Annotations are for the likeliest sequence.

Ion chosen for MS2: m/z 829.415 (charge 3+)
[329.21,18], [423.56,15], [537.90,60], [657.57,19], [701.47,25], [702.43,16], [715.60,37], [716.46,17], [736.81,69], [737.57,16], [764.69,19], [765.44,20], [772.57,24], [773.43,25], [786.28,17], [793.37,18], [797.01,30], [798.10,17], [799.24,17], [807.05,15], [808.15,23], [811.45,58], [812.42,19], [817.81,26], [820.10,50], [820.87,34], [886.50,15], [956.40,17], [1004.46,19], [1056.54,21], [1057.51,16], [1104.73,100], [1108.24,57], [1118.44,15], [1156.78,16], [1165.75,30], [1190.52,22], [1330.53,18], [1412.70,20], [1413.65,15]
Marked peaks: y8^2 = 537.90; y11^2 or b6 = 715.60; y14^2 = 886.50; b16-H2O^2 = 956.40; b9 = 1056.54; b9 13C = 1057.51; y18^2 or b18^2 = 1108.24; b19^2 or y19-H2O^2 = 1156.78; y19^2 = 1165.75; b12 = 1412.70; b12 13C = 1413.65
Interpretation: RDSKVEVIELQDVEC[Carbamidomethyl]EERPR - good
PTMs: carbamidomethylation on C15
Backbone bonds with an ion: 4 of 19
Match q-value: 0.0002
Measured neutral mass: 2485.223 Da
Residues the ladder does not order: D2-E6, V7-E9, L10-D12, V13-R20

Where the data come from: Sample details: run type: standard; material: synthetic tryptic peptide pool. Spectra were acquired by CID fragmentation; the instrument was Orbitrap Fusion ETD. Fragment masses are of low resolution, good to about 0.5 m/z. The sample consists of synthetic peptides.